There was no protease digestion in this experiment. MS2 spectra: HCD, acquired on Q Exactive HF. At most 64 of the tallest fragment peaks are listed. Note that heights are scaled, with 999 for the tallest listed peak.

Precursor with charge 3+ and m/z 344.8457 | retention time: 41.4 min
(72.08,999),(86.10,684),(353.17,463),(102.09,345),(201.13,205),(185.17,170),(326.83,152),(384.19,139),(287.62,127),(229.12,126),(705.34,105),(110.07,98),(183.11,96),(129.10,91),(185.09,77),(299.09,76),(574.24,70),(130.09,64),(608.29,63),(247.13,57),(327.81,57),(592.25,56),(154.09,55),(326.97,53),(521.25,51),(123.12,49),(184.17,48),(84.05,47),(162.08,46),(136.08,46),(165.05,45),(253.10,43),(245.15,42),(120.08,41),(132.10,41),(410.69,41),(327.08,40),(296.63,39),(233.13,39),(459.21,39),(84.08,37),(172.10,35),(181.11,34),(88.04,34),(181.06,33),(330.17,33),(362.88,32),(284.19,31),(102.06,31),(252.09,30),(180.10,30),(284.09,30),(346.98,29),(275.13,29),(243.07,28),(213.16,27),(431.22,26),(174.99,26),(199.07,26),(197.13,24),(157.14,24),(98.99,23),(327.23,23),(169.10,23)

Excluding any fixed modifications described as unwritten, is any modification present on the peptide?
No.

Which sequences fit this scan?
#1 VLDPSHHDI: 99%

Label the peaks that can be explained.
72.08: V immonium; 86.10: L/I immonium; 88.04: D immonium; 110.07: H immonium; 132.10: y1; 185.09: int PS; 185.17: a2; 213.16: b2; 229.12: y2-18; 247.13: y2; 253.10: int HD; 275.13: int HH; 353.17: y6^2+; 384.19: y3; 410.69: y7^2+; 459.21: int PSHH; 521.25: y4; 574.24: int PSHHD; 608.29: y5; 705.34: y6

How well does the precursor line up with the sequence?
Calculation gives m/z 344.8418, hence an error of +11.3 ppm.

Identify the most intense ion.
The peak at m/z 72.08 is assigned to V immonium, which represents the immonium ion of valine.